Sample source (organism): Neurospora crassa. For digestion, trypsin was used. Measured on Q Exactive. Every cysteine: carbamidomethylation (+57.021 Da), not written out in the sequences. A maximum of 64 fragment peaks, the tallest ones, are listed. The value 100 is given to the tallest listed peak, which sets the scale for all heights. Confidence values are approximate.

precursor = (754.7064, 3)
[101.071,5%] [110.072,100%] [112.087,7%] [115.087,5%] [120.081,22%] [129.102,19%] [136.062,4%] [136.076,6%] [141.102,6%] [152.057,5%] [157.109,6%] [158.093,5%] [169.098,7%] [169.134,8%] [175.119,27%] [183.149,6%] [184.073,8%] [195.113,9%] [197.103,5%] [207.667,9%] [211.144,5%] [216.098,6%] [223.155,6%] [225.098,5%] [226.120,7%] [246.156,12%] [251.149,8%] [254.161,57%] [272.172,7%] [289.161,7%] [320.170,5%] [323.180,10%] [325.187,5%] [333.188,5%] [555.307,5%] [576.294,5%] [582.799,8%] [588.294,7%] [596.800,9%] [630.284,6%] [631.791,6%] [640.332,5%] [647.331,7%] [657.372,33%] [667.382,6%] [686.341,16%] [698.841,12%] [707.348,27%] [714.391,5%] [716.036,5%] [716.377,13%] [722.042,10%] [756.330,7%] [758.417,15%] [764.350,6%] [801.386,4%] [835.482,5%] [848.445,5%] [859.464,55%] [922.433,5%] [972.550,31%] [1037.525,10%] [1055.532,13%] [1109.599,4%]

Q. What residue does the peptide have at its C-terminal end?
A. The residue is arginine (R).

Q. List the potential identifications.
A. RPS(ph)MLVSQSSHLTTPQVASR
Est. probability: 85%
Also possible: RPSMLVS(ph)QSSHLTTPQVASR (prob. 5%)
The doubt is over which residue is modified.

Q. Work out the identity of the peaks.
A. 101.071: immonium Q | 110.072: immonium H | 112.087: immonium R-NH3 | 157.109: y1-H2O | 158.093: y1-NH3 | 175.119: y1 | 197.103: internal-SH-CO | 216.098: internal-SQ | 223.155: internal-HL-CO | 225.098: internal-SH | 226.120: internal-PQ | 251.149: internal-HL | 254.161: b2 | 323.180: b3-H3PO4 | 325.187: internal-PQV | 333.188: y3 | 555.307: y10²⁺ | 596.800: b11-H3PO4²⁺ | 657.372: y6 | 722.042: precursor-H3PO4³⁺ | 758.417: y7 | 764.350: b6 | 859.464: y8 | 972.550: y9 | 1055.532: b10-H3PO4 | 1109.599: y10

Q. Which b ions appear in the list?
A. b2 and b6.

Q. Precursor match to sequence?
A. Error in ppm: -0.6 (calculated m/z 754.7069).

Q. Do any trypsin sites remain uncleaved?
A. Count: 0.

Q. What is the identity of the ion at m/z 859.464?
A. m/z 859.464 is identified as y8, representing the last 8 residues (TTPQVASR), charge 1+.